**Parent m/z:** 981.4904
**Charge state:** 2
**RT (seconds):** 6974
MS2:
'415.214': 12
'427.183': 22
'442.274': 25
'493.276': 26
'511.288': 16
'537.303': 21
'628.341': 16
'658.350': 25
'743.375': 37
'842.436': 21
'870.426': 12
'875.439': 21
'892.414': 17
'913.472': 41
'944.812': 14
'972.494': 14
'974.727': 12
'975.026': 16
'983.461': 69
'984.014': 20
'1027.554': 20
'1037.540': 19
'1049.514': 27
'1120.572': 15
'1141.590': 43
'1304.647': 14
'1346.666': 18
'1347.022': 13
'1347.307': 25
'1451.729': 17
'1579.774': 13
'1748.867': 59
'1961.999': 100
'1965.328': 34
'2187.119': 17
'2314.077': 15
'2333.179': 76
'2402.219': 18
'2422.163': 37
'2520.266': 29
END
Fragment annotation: nothing assigned
Sequence: no reliable match
Neutral mass: 1960.966 Da

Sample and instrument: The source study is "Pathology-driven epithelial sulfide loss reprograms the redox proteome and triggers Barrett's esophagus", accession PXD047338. The sample derives from Homo sapiens. Recorded for this sample: material: esophageal biopsy. The proteins underwent trypsin digestion. The experiment used timsTOF Pro 2 as its mass spectrometer.